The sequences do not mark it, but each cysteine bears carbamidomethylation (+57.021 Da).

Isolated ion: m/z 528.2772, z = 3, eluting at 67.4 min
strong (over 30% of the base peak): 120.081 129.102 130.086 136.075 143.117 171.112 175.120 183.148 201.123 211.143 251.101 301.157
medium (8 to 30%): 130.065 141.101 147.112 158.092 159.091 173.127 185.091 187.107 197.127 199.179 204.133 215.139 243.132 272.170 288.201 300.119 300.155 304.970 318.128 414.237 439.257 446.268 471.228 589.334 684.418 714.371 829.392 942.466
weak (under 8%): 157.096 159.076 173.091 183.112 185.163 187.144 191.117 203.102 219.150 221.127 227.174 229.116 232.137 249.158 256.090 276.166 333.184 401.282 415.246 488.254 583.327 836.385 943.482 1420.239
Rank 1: TTDLPLLDMHTVAR (prob. 0.99)
Theoretical neutral mass: 1581.8185 Da
Matched intensity: 17%
Bond coverage: 8 of 13
From protein: GRIP and coiled-coil domain-containing protein 2 (Gcc2, Q8CHG3)
Species: Mus musculus
Order taken from the database: L4-L6, T11-A13
Interpreted peaks: y1-NH3 158.092, y1 175.120, b2-H2O 185.091, b2 203.102, b3-H2O 300.119, b3 318.128, y4 446.268, y5 583.327, y6 714.371, y7 829.392, y8 942.466

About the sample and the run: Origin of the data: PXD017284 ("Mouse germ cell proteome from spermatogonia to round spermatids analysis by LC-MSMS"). Source species: Mus musculus. Experimental condition: material: male germ cells; fraction: fraction 2. Digestion: trypsin. The instrument in this experiment was Q Exactive HF; ions were fragmented by HCD.